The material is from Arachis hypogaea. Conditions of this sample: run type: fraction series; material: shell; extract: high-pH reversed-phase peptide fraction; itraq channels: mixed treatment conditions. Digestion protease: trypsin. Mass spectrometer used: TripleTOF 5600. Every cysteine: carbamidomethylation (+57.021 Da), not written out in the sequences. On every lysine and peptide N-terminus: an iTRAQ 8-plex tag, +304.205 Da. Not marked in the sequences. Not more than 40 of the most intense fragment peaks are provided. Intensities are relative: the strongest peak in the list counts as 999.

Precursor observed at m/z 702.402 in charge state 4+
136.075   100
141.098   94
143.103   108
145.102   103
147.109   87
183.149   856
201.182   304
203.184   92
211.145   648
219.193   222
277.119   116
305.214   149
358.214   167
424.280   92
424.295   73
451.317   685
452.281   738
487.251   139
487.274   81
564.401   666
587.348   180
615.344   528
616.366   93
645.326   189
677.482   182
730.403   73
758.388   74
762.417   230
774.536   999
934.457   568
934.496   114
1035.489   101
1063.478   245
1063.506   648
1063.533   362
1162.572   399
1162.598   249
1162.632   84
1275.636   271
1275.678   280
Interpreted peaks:
Y immonium	136.075
internal-LP-CO	183.149
internal-LP	211.145
internal-FE	277.119
whole tag	305.214
internal-PLF	358.214
a1	424.280
y1	451.317
b1	452.281
internal-PLFE	487.251
y2	564.401
a2	587.348
b2	615.344
internal-PLFETG	645.326
y3	677.482
b3	762.417
y4	774.536
b5	934.457
b6	1063.506
b7	1162.572
b8	1275.636
Top candidate: FYFGDEVLPLFETGIPLLK, confident
Elemental formula: C123[13C]14H208N26[15N]2O34
Matched intensity: 75%
Bonds covered: 11 of 18
Neutral mass: 2805.579 Da